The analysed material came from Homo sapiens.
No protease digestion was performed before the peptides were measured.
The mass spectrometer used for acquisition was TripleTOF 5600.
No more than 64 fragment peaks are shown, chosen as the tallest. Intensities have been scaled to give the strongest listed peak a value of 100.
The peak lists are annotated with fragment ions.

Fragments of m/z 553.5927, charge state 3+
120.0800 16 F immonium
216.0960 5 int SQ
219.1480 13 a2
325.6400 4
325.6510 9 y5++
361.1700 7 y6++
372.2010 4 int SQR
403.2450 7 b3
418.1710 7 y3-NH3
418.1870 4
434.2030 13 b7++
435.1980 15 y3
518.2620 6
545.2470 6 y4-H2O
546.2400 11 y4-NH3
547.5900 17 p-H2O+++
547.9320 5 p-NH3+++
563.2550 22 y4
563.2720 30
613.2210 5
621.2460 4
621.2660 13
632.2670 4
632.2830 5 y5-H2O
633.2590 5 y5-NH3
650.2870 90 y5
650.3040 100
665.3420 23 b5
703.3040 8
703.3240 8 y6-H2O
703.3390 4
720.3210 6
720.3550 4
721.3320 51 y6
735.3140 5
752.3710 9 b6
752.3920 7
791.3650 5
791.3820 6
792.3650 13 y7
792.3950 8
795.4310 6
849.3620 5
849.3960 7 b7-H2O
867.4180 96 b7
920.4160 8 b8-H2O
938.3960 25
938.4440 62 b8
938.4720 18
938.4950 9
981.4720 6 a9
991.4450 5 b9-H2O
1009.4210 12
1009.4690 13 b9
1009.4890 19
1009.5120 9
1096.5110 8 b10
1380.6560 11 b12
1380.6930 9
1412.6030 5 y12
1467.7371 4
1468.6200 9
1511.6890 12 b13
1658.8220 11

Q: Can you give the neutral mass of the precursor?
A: Multiplying (m/z − 1.00728) by 3 gives a neutral mass of 1657.756 Da.

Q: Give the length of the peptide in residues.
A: The peptide is 14 residues long.

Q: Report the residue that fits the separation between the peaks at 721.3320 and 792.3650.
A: Gap: 71.0330 | Match: alanine (A) | Residue mass: 71.0371

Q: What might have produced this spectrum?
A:
1. FVRFDSDAASQRME (prob. 0.99)

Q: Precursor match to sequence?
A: From the calculated m/z, 553.5912, an error of +2.7 ppm follows.

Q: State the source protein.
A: HLA class I histocompatibility antigen, A alpha chain (HLA-A, P04439), residues 57 to 70.